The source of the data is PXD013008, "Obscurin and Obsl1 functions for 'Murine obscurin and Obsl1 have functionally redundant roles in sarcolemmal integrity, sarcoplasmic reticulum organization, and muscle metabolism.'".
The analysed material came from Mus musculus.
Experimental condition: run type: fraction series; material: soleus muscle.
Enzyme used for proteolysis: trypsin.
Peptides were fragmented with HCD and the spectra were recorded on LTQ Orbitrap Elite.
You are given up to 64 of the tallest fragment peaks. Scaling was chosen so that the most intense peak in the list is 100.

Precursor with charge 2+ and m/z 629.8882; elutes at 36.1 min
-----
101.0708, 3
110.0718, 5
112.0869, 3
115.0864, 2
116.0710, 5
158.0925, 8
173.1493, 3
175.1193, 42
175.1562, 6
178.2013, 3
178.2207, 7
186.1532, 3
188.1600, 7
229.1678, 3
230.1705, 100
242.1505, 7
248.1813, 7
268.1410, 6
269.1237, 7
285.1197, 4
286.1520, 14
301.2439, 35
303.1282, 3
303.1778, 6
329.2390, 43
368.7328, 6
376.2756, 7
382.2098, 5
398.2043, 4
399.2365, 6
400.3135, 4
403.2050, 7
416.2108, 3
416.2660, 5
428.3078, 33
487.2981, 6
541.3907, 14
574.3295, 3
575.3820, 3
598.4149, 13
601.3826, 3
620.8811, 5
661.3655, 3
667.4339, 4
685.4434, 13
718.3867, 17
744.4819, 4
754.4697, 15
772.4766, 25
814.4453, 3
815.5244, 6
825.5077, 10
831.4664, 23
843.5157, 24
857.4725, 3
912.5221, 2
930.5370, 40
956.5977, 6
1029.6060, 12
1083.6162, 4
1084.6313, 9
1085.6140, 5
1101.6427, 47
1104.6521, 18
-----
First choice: [+229.1629]-VVLGSSALQR
Match probability: 0.99
Calculated mass: 1257.7608 Da; Mass error: +0.9 ppm; Intensity explained: 73%; Cleavages seen: 9 of 9; Protein match: NADH-ubiquinone oxidoreductase 75 kDa subunit, mitochondrial (Ndufs1, Q91VD9); Organism: Mus musculus
Peak annotations:
- 175.12: y1
- 303.18: y2
- 416.27: y3
- 487.30: y4
- 574.33: y5
- 661.37: y6
- 718.39: y7
- 831.47: y8
- 930.54: y9
- 329.24: b1
- 428.31: b2
- 541.39: b3
- 598.41: b4
- 685.44: b5
- 772.48: b6
- 843.52: b7
- 956.60: b8
- 158.09: y1-NH3
- 286.15: y2-NH3
- 399.24: y3-NH3
- 814.45: y8-NH3
- 912.52: y9-H2O
- 667.43: b5-H2O
- 754.47: b6-H2O
- 825.51: b7-H2O
- 301.24: a1
- 400.31: a2
- 744.48: a6
- 815.52: a7
- 620.88: p-H2O²⁺
- 242.15: LQ internal
- 303.13: GSSA internal
- 101.07: imm. Q
- 112.09: imm. R-NH3
- 230.17: tag ion